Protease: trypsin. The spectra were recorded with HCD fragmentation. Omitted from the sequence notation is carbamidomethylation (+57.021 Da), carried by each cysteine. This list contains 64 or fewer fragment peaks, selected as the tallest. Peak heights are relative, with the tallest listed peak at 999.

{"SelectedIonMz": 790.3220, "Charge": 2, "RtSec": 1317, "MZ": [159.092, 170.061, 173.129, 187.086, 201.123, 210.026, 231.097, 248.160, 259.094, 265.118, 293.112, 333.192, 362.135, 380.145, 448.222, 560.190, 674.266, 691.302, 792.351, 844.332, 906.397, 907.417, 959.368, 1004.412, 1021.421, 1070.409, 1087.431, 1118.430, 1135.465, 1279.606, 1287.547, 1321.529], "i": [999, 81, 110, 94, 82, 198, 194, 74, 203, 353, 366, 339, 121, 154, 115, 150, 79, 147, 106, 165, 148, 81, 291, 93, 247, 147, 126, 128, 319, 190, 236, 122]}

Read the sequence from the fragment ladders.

The 2+ precursor at m/z 790.3220 corresponds to a neutral mass of 1578.629 Da.

The y series is read from the C-terminus and starts from water plus a proton (19.018):
y2 333.192: +314.174 = tentatively K + W, order unknown
y3 448.222: +115.030 = D
y5 691.302: +243.080 = tentatively D + Q, or E + N, order unknown
y6 792.351: +101.049 = T
y7 906.397: +114.046 = N
y8 1021.421: +115.024 = D
y9 1135.465: +114.044 = N
y10 1321.529: +186.064 = W
The gap from the last y ion to the whole peptide (MH+) is 258.11, which corresponds to an unresolved gap

Partial sequence: [gap 258.11]WNDNT[gap 243.080]D[gap 314.174].

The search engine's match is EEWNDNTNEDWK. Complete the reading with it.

258.11 = EE (calculated 258.085)
243.080 = NE (calculated 243.086)
314.174 = WK (calculated 314.174)
Whole peptide: calculated 1578.622 Da, measured 1578.629.

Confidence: high
Interpreted peaks: y2+ at 333.19, y3+ at 448.22, y5+ at 691.30, y6+ at 792.35, y7+ at 906.40, y8+ at 1021.42, y9+ at 1135.47, y10+ at 1321.53, b2+ at 259.09, y5-NH3+ at 674.27, y8-NH3+ at 1004.41, y9-NH3+ at 1118.43, a2+ at 231.10, immonium W at 159.09